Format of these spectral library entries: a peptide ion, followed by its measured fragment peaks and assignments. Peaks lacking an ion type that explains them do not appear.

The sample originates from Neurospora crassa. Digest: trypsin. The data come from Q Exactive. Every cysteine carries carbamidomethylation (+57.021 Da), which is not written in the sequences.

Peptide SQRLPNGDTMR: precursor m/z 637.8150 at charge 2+
{104.054, 116} "M immonium"
{112.087, 129} "R-NH3 immonium"
{158.093, 226} "y1-NH3"
{175.119, 1000} "y1"
{199.072, 38} "b2-NH3"
{216.099, 238} "b2"
{289.133, 45} "y2-NH3"
{338.148, 57} "y6-H2O²⁺"
{355.173, 270} "b3-NH3"
{372.200, 320} "b3"
{384.151, 48} "int PNGD"
{395.681, 58} "y7²⁺"
{407.208, 651} "y3"
{457.291, 55} "a4"
{468.256, 49} "b4-NH3"
{485.285, 138} "b4"
{628.813, 50} "p-H2O²⁺"
{629.308, 143} "p-NH3²⁺"
{790.354, 698} "y7"
{868.429, 571} "b8"
{886.415, 39} "y8-NH3"
{903.435, 160} "y8"
{951.471, 50} "b9-H2O"
{969.468, 57} "b9"
P(correct): 99%

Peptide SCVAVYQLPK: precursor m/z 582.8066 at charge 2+
{101.072, 150} "Q immonium"
{129.103, 307} "y1-H2O"
{130.087, 69} "y1-NH3"
{133.044, 84} "C(cam) immonium"
{136.076, 544} "Y immonium"
{147.113, 243} "y1"
{220.075, 221} "a2"
{226.155, 163} "y2-H2O"
{244.166, 841} "y2"
{248.071, 1000} "b2"
{270.183, 99} "int VAV"
{331.145, 37} "int CVA"
{334.177, 92} "int AVY"
{347.139, 276} "b3"
{357.252, 243} "y3"
{391.199, 220} "int VYQ"
{405.215, 80} "int YQL"
{418.177, 83} "b4"
{462.235, 245} "int AVYQ"
{485.310, 75} "y4"
{504.282, 68} "int VYQL"
{648.373, 198} "y5"
{747.441, 114} "y6"
{818.479, 273} "y7"
{917.551, 106} "y8"
P(correct): 99%

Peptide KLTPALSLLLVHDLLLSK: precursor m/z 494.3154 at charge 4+
{110.072, 610} "H immonium"
{129.103, 1000} "y1-H2O"
{130.087, 271} "y1-NH3"
{147.113, 641} "y1"
{234.146, 517} "y2"
{242.187, 291} "b2"
{270.145, 86} "int TPA"
{282.181, 293} "int PAL"
{296.198, 90} "int LSL-H2O"
{314.208, 474} "int LSL"
{343.234, 341} "b3"
{347.230, 84} "y3"
{366.176, 119} "int HDL"
{413.245, 632} "y7²⁺"
{427.292, 113} "int LSLL"
{440.288, 89} "b4"
{462.778, 275} "y8²⁺"
{465.244, 106} "int LVHD"
{479.260, 325} "int HDLL"
{511.324, 891} "b5"
{519.324, 89} "y9²⁺"
{575.857, 216} "y10²⁺"
{624.406, 261} "b6"
{688.419, 368} "y6"
{693.427, 113} "b7-H2O"
{825.489, 598} "y7"
{924.543, 292} "y8"
P(correct): 99%

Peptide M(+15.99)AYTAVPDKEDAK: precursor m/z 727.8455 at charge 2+
{129.103, 905} "y1-H2O"
{130.087, 108} "y1-NH3"
{136.076, 664} "Y immonium"
{147.114, 342} "y1"
{155.082, 123} "b2-CH4SO"
{191.085, 451} "a2"
{218.151, 96} "y2"
{219.081, 513} "b2"
{315.168, 88} "y3-H2O"
{318.145, 355} "b3-CH4SO"
{341.184, 109} "int PDK"
{382.145, 269} "b3"
{462.224, 97} "y4"
{470.223, 82} "int PDKE"
{585.254, 293} "int PDKED"
{590.317, 271} "y5"
{656.293, 299} "int PDKEDA"
{802.394, 1000} "y7"
{901.461, 270} "y8"
{972.490, 100} "y9"
{1073.541, 119} "y10"
P(correct): 99%

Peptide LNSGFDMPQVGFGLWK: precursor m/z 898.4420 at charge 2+
{101.072, 98} "Q immonium"
{104.054, 134} "M immonium"
{120.081, 1000} "F immonium"
{129.103, 444} "y1-H2O"
{130.087, 148} "y1-NH3"
{143.118, 99} "int GL-CO"
{147.113, 336} "y1"
{159.092, 395} "W immonium"
{171.113, 132} "int GL"
{184.074, 663} "int NS-H2O"
{200.140, 89} "a2"
{202.083, 294} "int NS"
{205.098, 95} "int GF"
{211.108, 204} "b2-NH3"
{226.120, 418} "int PQ"
{228.135, 414} "b2"
{259.106, 124} "int NSG"
{262.119, 171} "int GFG"
{263.104, 339} "int FD"
{292.131, 128} "int SGF"
{315.165, 114} "b3"
{320.125, 170} "int GFD"
{325.188, 306} "int PQV"
{333.194, 448} "y2"
{355.162, 96} "b4-NH3"
{375.204, 83} "int GFGL"
{407.156, 265} "int SGFD"
{446.278, 135} "y3"
{503.300, 325} "y4"
{650.368, 158} "y5"
{707.390, 683} "y6"
{806.460, 260} "y7"
{917.486, 90} "y8-NH3"
{1031.571, 836} "y9"
{1162.601, 120} "y10"
P(correct): 99%